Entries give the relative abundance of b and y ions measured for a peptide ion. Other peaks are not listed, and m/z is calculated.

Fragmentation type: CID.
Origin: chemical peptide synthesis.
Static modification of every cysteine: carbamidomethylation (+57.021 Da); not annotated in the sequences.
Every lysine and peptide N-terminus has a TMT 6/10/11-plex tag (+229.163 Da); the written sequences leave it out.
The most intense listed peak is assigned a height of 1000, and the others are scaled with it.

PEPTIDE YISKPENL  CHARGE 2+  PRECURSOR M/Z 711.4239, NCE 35
[246.145,10] = y2
[393.234,280] = b1
[472.240,110] = y4
[475.807,420] = b4^2
[506.318,200] = b2
[524.334,40] = b5^2
[588.855,540] = b6^2
[593.350,100] = b3
[645.877,1000] = b7^2
[829.498,110] = y5
[916.530,330] = y6
[950.608,210] = b4
[1029.614,270] = y7

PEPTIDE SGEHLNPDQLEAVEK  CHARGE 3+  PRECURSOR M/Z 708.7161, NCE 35
[253.163,15] = y2^2
[320.666,74] = b4^2
[376.276,397] = y1
[377.208,147] = b5^2
[402.737,15] = y5^2
[434.230,265] = b6^2
[459.279,29] = y6^2
[482.756,29] = b7^2
[503.266,74] = b3
[505.318,662] = y2
[523.308,44] = y7^2
[540.270,279] = b8^2
[604.387,956] = y3
[629.348,500] = y9^2
[640.325,191] = b4
[660.841,691] = b10^2
[675.424,574] = y4
[686.370,265] = y10^2
[725.362,662] = b11^2
[742.912,15] = y11^2
[753.409,206] = b5
[760.881,1000] = b12^2
[804.466,368] = y5
[810.415,603] = b13^2
[811.441,206] = y12^2
[867.452,441] = b6
[874.936,427] = b14^2
[875.962,147] = y13^2
[904.473,29] = y14^2
[917.551,147] = y6
[964.505,29] = b7
[1045.609,74] = y7
[1079.532,29] = b8
[1257.689,132] = y9

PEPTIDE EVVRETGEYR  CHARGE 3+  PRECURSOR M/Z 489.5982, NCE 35
[175.119,20] = y1
[338.182,420] = y2
[357.229,50] = b4^2
[359.213,20] = b1
[421.750,20] = b5^2
[458.281,50] = b2
[472.274,10] = b6^2
[500.785,40] = b7^2
[524.246,30] = y4
[554.791,30] = y9^2
[557.350,40] = b3
[565.306,1000] = b8^2
[625.294,40] = y5
[646.838,90] = b9^2
[754.337,30] = y6

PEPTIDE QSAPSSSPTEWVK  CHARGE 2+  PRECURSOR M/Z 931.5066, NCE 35
[358.229,260] = b1
[376.276,330] = y1
[445.261,370] = b2
[475.344,160] = y2
[516.298,560] = b3
[613.351,40] = b4
[661.423,390] = y3
[673.861,40] = y10^2
[700.383,100] = b5
[787.415,140] = b6
[790.466,80] = y4
[874.447,270] = b7
[891.514,60] = y5
[971.500,40] = b8
[988.567,450] = y6
[1072.547,40] = b9
[1075.599,190] = y7
[1162.631,120] = y8
[1201.590,280] = b10
[1249.663,70] = y9
[1346.715,1000] = y10
[1387.669,140] = b11
[1417.752,120] = y11
[1486.738,210] = b12
[1504.785,250] = y12

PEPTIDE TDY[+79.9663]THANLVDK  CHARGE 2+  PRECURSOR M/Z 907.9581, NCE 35
[331.218,60] = b1
[376.276,1000] = y1
[444.771,10] = y6^2
[446.245,320] = b2
[491.303,260] = y2
[590.371,200] = y3
[613.276,10] = b8^2
[662.810,10] = b9^2
[685.339,30] = y9^2
[689.274,90] = b3
[703.455,190] = y4
[720.324,40] = b10^2
[742.853,30] = y10^2
[790.322,110] = b4
[817.498,280] = y5
[888.535,260] = y6
[927.381,120] = b5
[998.418,160] = b6
[1025.594,200] = y7
[1112.461,130] = b7
[1126.642,120] = y8
[1225.545,160] = b8
[1324.614,250] = b9
[1369.672,220] = y9
[1439.641,810] = b10
[1484.698,40] = y10

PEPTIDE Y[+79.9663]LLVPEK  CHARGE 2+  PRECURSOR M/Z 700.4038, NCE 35
[376.276,160] = y1
[473.200,90] = b1
[505.318,20] = y2
[586.284,200] = b2
[602.371,1000] = y3
[798.436,790] = b4
[814.524,60] = y5
[927.608,60] = y6
[1024.532,70] = b6

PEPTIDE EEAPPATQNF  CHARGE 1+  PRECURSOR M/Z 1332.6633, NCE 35
[488.255,110] = b2
[559.292,230] = b3
[656.345,80] = b4
[677.325,40] = y6
[753.398,10] = b5
[774.378,1000] = y7
[824.435,140] = b6
[845.415,80] = y8
[925.483,140] = b7
[974.458,10] = y9
[1053.541,150] = b8
[1167.584,210] = b9

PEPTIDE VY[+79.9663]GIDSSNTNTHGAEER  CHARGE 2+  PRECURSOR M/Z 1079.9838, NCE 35
[561.263,20] = y5
[742.374,10] = b4
[799.369,10] = y7
[857.401,90] = b5
[944.433,10] = b6
[992.928,20] = b16^2
[1014.460,30] = y9
[1031.465,1000] = b7
[1128.503,10] = y10
[1302.567,50] = y12

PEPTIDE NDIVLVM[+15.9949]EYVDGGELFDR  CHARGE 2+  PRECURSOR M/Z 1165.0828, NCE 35
[344.213,20] = b1
[459.240,390] = b2
[550.298,90] = y4
[572.324,250] = b3
[671.393,350] = b4
[679.341,10] = y5
[736.362,30] = y6
[784.477,390] = b5
[793.384,1000] = y7
[883.545,410] = b6
[908.411,100] = y8
[993.480,10] = y17^2
[1007.479,80] = y9
[1030.580,90] = b7
[1170.543,80] = y10
[1299.585,100] = y11
[1322.686,50] = b9
[1421.755,50] = b10
[1446.621,110] = y12
[1536.782,290] = b11
[1545.689,80] = y13
[1593.803,10] = b12
[1658.773,110] = y14
[1757.841,60] = y15
[1779.867,20] = b14
[1870.926,70] = y16
[1892.951,10] = b15
[1985.953,10] = y17

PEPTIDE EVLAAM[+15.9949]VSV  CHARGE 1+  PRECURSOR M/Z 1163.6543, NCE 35
[359.213,60] = b1
[458.281,130] = b2
[571.365,270] = b3
[642.402,400] = b4
[706.380,10] = y7
[713.440,540] = b5
[805.449,20] = y8
[860.475,550] = b6
[959.543,1000] = b7
[1046.575,370] = b8

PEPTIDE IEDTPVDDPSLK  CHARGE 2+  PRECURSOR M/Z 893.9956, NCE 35
[343.254,20] = b1
[376.276,50] = y1
[472.297,50] = b2
[489.360,40] = y2
[576.392,20] = y3
[587.324,390] = b3
[673.445,1000] = y4
[688.371,110] = b4
[788.472,200] = y5
[884.493,30] = b6
[903.498,10] = y6
[999.520,300] = b7
[1099.620,120] = y8
[1114.547,760] = b8
[1200.667,220] = y9
[1315.694,30] = y10
[1411.715,20] = b11
[1444.737,20] = y11

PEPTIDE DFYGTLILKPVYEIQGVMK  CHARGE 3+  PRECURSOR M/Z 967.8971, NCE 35
[345.197,90] = b1
[376.276,200] = y1
[492.266,60] = b2
[507.316,150] = y2
[517.299,20] = y7^2
[598.831,20] = y8^2
[606.385,50] = y3
[648.365,30] = y9^2
[655.329,130] = b3
[663.406,280] = y4
[696.892,10] = y10^2
[712.350,70] = b4
[755.458,1000] = b9^2
[791.465,190] = y5
[803.984,50] = b10^2
[813.398,150] = b5
[853.518,410] = b11^2
[875.521,260] = y11^2
[904.549,290] = y6
[926.482,220] = b6
[932.063,310] = y12^2
[935.050,490] = b12^2
[988.605,140] = y13^2
[999.571,450] = b13^2
[1033.591,150] = y7
[1039.566,190] = b7
[1045.147,70] = y14^2
[1056.113,130] = b14^2
[1095.670,70] = y15^2
[1120.143,180] = b15^2
[1124.181,160] = y16^2
[1148.653,190] = b16^2
[1152.650,160] = b8
[1196.655,220] = y8
[1198.188,190] = b17^2
[1205.713,140] = y17^2
[1263.708,150] = b18^2
[1279.247,240] = y18^2
[1295.723,60] = y9
[1392.776,740] = y10
[1509.908,100] = b9
[1606.961,20] = b10
[1706.029,60] = b11
[1750.034,20] = y11
[1863.118,10] = y12

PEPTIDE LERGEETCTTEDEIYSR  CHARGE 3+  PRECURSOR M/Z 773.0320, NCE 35
[262.151,20] = y2
[314.703,50] = b3^2
[334.174,10] = y5^2
[343.254,30] = b1
[407.735,130] = b5^2
[425.214,60] = y3
[472.297,150] = b2
[522.780,30] = b7^2
[538.298,170] = y4
[557.257,20] = y9^2
[602.795,90] = b8^2
[628.398,10] = b3
[653.319,80] = b9^2
[667.341,420] = y5
[685.419,30] = b4
[687.796,20] = y11^2
[703.843,110] = b10^2
[752.317,210] = y12^2
[768.364,30] = b11^2
[782.368,120] = y6
[814.462,20] = b5
[816.838,20] = y13^2
[825.878,1000] = b12^2
[890.399,470] = b13^2
[911.411,100] = y7
[923.400,80] = y15^2
[943.505,40] = b6
[946.941,190] = b14^2
[987.921,20] = y16^2
[1012.458,120] = y8
[1028.473,110] = b15^2
[1044.552,70] = b7
[1071.989,100] = b16^2
[1113.506,90] = y9
[1273.536,30] = y10
[1305.631,10] = b9
[1374.584,60] = y11
[1503.627,20] = y12
[1689.691,10] = y14

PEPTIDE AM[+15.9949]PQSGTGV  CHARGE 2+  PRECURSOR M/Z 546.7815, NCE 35
[175.108,286] = y2
[276.155,191] = y3
[301.207,524] = b1
[333.177,238] = y4
[420.209,715] = y5
[448.243,905] = b2
[645.320,572] = y7
[673.354,1000] = b4
[760.386,524] = b5
[792.356,95] = y8
[817.408,381] = b6
[918.455,858] = b7
[975.477,95] = b8